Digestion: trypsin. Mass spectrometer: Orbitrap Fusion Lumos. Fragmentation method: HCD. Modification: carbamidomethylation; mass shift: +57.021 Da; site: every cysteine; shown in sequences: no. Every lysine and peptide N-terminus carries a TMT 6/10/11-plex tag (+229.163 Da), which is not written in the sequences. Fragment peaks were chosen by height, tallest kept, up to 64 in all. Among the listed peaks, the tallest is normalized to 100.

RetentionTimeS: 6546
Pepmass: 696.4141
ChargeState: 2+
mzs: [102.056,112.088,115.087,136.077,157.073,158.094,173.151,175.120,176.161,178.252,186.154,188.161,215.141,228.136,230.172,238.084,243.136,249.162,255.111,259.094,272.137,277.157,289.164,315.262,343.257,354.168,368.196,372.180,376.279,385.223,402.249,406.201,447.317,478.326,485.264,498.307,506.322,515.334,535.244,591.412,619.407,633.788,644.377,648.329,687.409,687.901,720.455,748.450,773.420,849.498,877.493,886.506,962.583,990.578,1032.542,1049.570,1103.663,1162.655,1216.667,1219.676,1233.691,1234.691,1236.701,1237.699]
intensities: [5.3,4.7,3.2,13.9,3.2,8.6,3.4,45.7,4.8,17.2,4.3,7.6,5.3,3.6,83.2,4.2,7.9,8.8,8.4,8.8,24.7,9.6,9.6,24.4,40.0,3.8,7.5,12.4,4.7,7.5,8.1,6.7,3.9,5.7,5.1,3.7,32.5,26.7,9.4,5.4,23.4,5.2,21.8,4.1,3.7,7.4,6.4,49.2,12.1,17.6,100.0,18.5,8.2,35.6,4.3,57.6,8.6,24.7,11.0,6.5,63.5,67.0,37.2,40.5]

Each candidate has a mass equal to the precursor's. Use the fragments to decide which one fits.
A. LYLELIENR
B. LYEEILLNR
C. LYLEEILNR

Select C (LYLEEILNR). The counts of b and y ions that match are 11 for A, 11 for B and 15 for C.

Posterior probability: 99%
Fragment annotation:
- immonium E, 102.056
- immonium R-NH3, 112.088
- immonium Y, 136.077
- y1-NH3+, 158.094
- y1+, 175.120
- internal-LE-CO, 215.141
- internal-LN, 228.136
- intact tag, 230.172
- internal-LE, 243.136
- internal-YL-CO, 249.162
- internal-EE, 259.094
- y2-NH3+, 272.137
- internal-YL, 277.157
- y2+, 289.164
- a1+, 315.262
- b1+, 343.257
- internal-LEE-H2O, 354.168
- internal-LEE, 372.180
- y3-NH3+, 385.223
- y3+, 402.249
- internal-YLE, 406.201
- a2+, 478.326
- internal-LEEI, 485.264
- y4-NH3+, 498.307
- b2+, 506.322
- y4+, 515.334
- internal-YLEE, 535.244
- a3+, 591.412
- b3+, 619.407
- y5+, 644.377
- precursor-H2O++, 687.409
- precursor-NH3++, 687.901
- a4+, 720.455
- b4+, 748.450
- y6+, 773.420
- a5+, 849.498
- b5+, 877.493
- y7+, 886.506
- a6+, 962.583
- b6+, 990.578
- y8-NH3+, 1032.542
- y8+, 1049.570
- b7+, 1103.663